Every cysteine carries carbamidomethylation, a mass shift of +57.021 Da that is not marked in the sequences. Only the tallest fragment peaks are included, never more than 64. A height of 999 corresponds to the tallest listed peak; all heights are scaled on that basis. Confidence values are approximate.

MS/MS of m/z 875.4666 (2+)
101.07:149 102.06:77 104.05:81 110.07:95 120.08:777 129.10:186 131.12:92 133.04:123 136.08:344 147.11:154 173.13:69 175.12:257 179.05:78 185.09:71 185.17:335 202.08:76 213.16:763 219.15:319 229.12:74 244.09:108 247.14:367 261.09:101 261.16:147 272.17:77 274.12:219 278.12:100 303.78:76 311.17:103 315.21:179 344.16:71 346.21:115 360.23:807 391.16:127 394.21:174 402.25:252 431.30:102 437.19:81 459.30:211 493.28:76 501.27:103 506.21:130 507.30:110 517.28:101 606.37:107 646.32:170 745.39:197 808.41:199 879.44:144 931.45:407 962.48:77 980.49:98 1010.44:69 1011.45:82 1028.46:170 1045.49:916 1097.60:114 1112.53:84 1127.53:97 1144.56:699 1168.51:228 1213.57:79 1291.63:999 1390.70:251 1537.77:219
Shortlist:
- VLFVFVNGEVEDNLR 99%
PTMs: none | Precursor mass error: +5.1 ppm | Share of listed intensity explained: 69% | Backbone bonds with an ion: 11 of 14 | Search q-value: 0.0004 | Order not fixed by the main ion series: V1-L2, G8-E9, N13-L14
Peak annotations:
- 102.06: Imm-E
- 120.08: Imm-F
- 175.12: y1
- 185.17: a2
- 213.16: b2
- 219.15: internal-FV-CO
- 229.12: internal-EV
- 247.14: internal-FV
- 261.16: internal-LF
- 346.21: internal-VFV
- 360.23: b3
- 394.21: internal-FVF
- 402.25: y3
- 431.30: a4
- 459.30: b4
- 493.28: internal-FVFV
- 507.30: internal-LFVF
- 517.28: y4
- 606.37: b5
- 646.32: y5
- 745.39: y6
- 931.45: y8
- 1028.46: y9-NH3
- 1045.49: y9
- 1127.53: y10-NH3
- 1144.56: y10
- 1291.63: y11
- 1390.70: y12
- 1537.77: y13

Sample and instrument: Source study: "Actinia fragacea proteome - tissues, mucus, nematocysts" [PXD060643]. Species sampled: Actinia fragacea. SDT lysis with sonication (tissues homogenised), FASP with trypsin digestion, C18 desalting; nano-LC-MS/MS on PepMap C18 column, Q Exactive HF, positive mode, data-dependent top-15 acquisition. The proteins underwent trypsin digestion. Spectra were acquired by HCD fragmentation; the instrument was Q Exactive HF.